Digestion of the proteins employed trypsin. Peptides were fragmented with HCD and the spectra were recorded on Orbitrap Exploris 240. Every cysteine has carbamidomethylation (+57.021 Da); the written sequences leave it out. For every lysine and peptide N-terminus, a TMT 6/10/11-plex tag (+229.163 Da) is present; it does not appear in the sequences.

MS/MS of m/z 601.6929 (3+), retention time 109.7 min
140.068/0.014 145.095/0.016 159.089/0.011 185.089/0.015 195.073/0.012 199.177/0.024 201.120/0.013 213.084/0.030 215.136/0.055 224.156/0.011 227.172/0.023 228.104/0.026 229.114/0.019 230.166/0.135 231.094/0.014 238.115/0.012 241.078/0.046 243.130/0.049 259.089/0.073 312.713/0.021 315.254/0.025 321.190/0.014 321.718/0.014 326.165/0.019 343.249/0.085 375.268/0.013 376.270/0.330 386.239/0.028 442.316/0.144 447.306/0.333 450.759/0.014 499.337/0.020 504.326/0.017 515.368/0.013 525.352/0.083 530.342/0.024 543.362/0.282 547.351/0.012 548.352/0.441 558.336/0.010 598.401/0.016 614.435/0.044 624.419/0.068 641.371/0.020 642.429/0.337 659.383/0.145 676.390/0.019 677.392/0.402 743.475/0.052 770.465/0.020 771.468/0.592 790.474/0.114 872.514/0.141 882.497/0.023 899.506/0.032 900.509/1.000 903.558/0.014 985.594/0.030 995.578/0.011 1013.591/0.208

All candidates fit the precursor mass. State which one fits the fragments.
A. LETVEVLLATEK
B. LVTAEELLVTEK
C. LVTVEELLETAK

C, sequence LVTVEELLETAK.

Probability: 99%
Fragment annotation: 199.177 [int. LL-CO] | 201.120 [int. VT] | 213.084 [int. ET-H2O] | 215.136 [int. EL-CO] | 224.156 [y_2++] | 227.172 [int. LL] | 229.114 [int. VE] | 230.166 [cleaved tag] | 231.094 [int. ET] | 241.078 [int. EE-H2O] | 243.130 [int. EL] | 259.089 [int. EE] | 315.254 [a_1+] | 343.249 [b_1+] | 376.270 [y_1+] | 442.316 [b_2+] | 447.306 [y_2+] | 515.368 [a_3+] | 525.352 [b_3-H2O+] | 530.342 [y_3-H2O+] | 543.362 [b_3+] | 548.352 [y_3+] | 614.435 [a_4+] | 624.419 [b_4-H2O+] | 642.429 [b_4+] | 659.383 [y_4-H2O+] | 677.392 [y_4+] | 743.475 [a_5+] | 771.468 [b_5+] | 790.474 [y_5+] | 872.514 [a_6+] | 882.497 [b_6-H2O+] | 900.509 [b_6+] | 903.558 [y_6+] | 985.594 [a_7+] | 995.578 [b_7-H2O+] | 1013.591 [b_7+]